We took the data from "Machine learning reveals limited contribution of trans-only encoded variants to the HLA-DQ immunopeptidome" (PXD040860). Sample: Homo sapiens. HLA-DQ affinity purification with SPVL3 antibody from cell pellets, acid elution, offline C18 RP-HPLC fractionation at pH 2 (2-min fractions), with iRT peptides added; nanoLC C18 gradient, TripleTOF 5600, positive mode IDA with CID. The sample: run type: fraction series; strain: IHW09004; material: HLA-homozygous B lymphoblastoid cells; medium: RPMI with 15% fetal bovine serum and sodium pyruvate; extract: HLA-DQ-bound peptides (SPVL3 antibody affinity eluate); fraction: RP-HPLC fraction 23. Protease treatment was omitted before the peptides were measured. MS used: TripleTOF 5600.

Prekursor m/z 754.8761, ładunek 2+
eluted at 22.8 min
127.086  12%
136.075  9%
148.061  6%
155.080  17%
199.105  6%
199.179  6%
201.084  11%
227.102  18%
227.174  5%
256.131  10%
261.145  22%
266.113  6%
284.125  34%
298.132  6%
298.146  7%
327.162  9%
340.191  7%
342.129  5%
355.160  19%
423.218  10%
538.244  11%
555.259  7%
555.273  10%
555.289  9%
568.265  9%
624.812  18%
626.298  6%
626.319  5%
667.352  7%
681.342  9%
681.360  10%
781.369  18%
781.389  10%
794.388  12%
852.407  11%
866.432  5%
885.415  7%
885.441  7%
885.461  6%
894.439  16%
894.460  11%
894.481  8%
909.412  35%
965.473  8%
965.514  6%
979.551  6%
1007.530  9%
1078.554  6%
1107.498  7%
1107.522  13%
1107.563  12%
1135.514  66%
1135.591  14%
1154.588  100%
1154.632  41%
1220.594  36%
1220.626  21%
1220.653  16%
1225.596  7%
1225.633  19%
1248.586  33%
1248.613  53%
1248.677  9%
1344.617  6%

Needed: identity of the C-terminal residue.
Glutamate, E.

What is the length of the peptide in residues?
13 residues in total.

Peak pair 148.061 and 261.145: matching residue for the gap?
Spacing 113.084 -> leucine or isoleucine (L/I), residue mass 113.084.

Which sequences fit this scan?
1) GPEAPWRDPELLE 0.99

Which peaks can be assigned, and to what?
148.061: y1; 261.145: y2; 1154.588: y9; 1225.633: y10; 155.080: b2; 284.125: b3; 355.160: b4; 794.388: b7; 909.412: b8; 1135.514: b10; 568.265: b10^2; 1248.613: b11; 624.812: b11^2; 681.342: b12^2; 266.113: b3-18; 1344.617: b12-17; 127.086: a2; 256.131: a3; 327.162: a4; 1107.522: a10; 1220.594: a11; 199.105: int PE-28; 199.179: int LL-28; 201.084: int EA; 227.102: int PE; 227.174: int LL; 298.146: int PEA; 340.191: int PEL; 342.129: int DPE; 555.273: int PWRD; 781.369: int PWRDPE

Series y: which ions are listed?
y1, y2, y9 and y10.

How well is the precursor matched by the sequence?
The error is +4.6 ppm, given a calculated m/z of 754.8726.

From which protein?
Multiple inositol polyphosphate phosphatase 1 (MINPP1, Q9UNW1), residues 63 to 75.